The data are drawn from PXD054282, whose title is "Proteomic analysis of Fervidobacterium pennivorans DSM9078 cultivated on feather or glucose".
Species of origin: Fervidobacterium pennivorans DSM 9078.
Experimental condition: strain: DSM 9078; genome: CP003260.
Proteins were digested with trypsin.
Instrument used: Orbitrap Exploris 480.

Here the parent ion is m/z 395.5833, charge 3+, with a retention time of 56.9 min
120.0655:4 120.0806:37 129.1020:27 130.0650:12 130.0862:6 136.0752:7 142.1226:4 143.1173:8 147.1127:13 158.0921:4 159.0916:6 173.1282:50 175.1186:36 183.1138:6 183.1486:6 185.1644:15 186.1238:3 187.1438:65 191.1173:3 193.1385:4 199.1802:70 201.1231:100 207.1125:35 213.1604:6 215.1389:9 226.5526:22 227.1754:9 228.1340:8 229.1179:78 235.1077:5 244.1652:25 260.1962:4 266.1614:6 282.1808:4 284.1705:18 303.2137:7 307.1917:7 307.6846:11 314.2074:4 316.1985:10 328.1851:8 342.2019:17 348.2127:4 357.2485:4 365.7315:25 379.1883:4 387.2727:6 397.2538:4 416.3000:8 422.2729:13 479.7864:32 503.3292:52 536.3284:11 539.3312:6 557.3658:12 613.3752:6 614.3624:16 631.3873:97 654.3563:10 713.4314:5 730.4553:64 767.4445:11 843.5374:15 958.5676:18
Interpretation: IIDLVQSLKR
Conf.: 99%
Mods: none | Elemental formula: C53H97N15O15 | Precursor mass error: -0.7 ppm | Bonds covered: 9 of 9 | Protein match: histidine kinase (Ferpe_1958, H9UER3) | Taxon: Fervidobacterium pennivorans | Order not fixed by the main ion series: none
Peak assignments: 158.0921 = y(1)-NH3; 173.1282 = int. SL-CO; 175.1186 = y(1); 183.1138 = int. SL-H2O; 185.1644 = int. LV-CO; 199.1802 = a(2); 201.1231 = int. SL; 213.1604 = int. LV; 227.1754 = b(2); 228.1340 = int. VQ; 229.1179 = int. ID; 303.2137 = y(2); 307.1917 = y(5)-H2O++; 307.6846 = y(5)-NH3++; 314.2074 = a(3); 316.1985 = y(5)++; 328.1851 = int. DLV; 342.2019 = b(3); 365.7315 = y(6)++; 416.3000 = y(3); 422.2729 = y(7)++; 479.7864 = y(8)++; 503.3292 = y(4); 536.3284 = y(9)++; 613.3752 = y(5)-H2O; 614.3624 = y(5)-NH3; 631.3873 = y(5); 713.4314 = y(6)-NH3; 730.4553 = y(6); 843.5374 = y(7); 958.5676 = y(8)
Further peaks fit a co-eluting peptide: TISIIDAAIHK, 3+, precursor 394.57. Ions: 147.1127 = y(1); 215.1389 = b(2); 284.1705 = y(2); 397.2538 = y(3); 539.3312 = y(5); 654.3563 = y(6); 767.4445 = y(7)